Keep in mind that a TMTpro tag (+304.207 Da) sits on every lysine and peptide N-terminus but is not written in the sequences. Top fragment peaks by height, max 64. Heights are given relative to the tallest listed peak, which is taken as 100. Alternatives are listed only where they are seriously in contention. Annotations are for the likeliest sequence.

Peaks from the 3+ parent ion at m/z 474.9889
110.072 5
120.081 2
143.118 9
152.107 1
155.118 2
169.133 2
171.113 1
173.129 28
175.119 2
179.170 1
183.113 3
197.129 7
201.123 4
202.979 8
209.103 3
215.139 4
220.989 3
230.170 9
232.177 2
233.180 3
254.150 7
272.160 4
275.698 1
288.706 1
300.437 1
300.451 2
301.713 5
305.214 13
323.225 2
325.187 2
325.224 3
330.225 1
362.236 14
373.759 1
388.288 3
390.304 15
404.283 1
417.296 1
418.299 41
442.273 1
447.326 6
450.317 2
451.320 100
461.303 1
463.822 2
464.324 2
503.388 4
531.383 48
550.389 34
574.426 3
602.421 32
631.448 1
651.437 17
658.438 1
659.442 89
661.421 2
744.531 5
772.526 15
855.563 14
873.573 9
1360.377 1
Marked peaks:
| m/z | ion |
|---|---|
| 451.320 | y(1) |
| 550.389 | y(2) |
| 275.698 | y(2)^2 |
| 651.437 | y(3) |
| 418.299 | b(1) |
| 531.383 | b(2) |
| 602.421 | b(3) |
| 659.442 | b(4) |
| 772.526 | b(5) |
| 873.573 | b(6) |
| 373.759 | y(4)-H2O^2 |
| 855.563 | b(6)-H2O |
| 390.304 | a(1) |
| 503.388 | a(2) |
| 574.426 | a(3) |
| 631.448 | a(4) |
| 744.531 | a(5) |
| 143.118 | internal GL-CO |
| 171.113 | internal GL |
| 173.129 | internal TV-CO |
| 183.113 | internal TV-H2O |
| 197.129 | internal LT-H2O |
| 201.123 | internal TV |
| 215.139 | internal LT |
| 254.150 | internal GLT-H2O |
| 272.160 | internal GLT |
| 305.214 | tag ion |
Possible identities: {"LLAGLTVK": "99%"}
PTMs: only the fixed ones | Calculated monoisotopic mass: 1421.9467 Da | Bond coverage: 7 of 7 | From protein: Titin (TTN, Q8WZ42) | Location: 14623-14630 | Taxon: Homo sapiens | Stretches of unproven order: none

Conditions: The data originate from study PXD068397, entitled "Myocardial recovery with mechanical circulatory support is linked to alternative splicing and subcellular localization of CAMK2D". The sample comes from Homo sapiens. Digestion was done with trypsin. Mass spectrometer: Q Exactive HF-X. Multiply charged fragments may be listed at their singly charged m/z, since the data were charge-deconvoluted.